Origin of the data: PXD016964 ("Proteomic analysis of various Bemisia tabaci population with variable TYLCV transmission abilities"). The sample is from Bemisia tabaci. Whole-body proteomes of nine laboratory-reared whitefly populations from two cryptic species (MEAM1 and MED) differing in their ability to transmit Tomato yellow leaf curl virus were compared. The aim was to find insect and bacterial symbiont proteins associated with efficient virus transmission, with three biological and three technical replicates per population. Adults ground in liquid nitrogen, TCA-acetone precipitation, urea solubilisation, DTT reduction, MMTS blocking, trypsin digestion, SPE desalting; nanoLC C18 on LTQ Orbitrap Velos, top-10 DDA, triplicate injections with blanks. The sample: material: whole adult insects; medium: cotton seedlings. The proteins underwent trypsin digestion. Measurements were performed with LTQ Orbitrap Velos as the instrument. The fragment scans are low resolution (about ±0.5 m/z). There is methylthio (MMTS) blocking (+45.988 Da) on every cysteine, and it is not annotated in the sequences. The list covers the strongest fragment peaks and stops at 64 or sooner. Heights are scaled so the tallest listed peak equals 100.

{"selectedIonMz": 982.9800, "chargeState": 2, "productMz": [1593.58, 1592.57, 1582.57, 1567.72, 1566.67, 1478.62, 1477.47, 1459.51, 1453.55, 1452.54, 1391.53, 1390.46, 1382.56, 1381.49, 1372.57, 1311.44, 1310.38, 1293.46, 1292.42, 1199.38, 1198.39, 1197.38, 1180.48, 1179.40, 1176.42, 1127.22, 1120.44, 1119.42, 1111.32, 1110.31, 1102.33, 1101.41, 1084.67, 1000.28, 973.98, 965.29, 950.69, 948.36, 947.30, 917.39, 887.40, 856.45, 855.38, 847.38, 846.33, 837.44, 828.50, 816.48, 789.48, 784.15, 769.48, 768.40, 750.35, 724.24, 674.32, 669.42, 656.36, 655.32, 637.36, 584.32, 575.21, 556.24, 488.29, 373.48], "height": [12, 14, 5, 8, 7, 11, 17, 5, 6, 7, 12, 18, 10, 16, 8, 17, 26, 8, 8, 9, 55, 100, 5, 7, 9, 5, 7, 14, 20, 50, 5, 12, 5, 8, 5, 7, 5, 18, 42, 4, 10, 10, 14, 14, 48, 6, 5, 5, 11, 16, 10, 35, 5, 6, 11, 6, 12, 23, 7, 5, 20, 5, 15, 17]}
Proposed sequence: AGGVVEAAISYTGDVSDPTR (0.99)
Modifications: none; Chemical formula: C83H133N23O32; Error: -1.7 ppm; Explained intensity: 86%; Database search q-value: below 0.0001; Protein's organism: Bemisia tabaci; Observed mass: 1963.945 Da; Residues whose order the peaks leave open: A1-E6, P18-R20
Identified fragments: y4 488.29, a7 556.24, y5 575.21, b7 584.32, b8-H2O 637.36, b8 655.32, b8 M+1 656.36, y6 674.32, b9-H2O 750.35, b9 768.40, b9 M+1 769.48, y7 789.48, b10-H2O 837.44, y8 846.33, y8 M+1 847.38, b10 855.38, b10 M+1 856.45, y9 947.30, y9 M+1 948.36, precursor-H2O++ 973.98, b11-H2O 1000.28, b12-H2O 1101.41, b12-H2O M+1 1102.33, y10 1110.31, y10 M+1 1111.32, b12 1119.42, b12 M+1 1120.44, b13 1176.42, y11-H2O 1179.40, y11 1197.38, y11 M+1 1198.39, y12-H2O 1292.42, y12 1310.38, y12 M+1 1311.44, b15-H2O 1372.57, y13 1381.49, y13 M+1 1382.56, b15 1390.46, b15 M+1 1391.53, y14 1452.54, y14 M+1 1453.55, b16-H2O 1459.51, b16 1477.47, b16 M+1 1478.62, b17 1592.57, b17 M+1 1593.58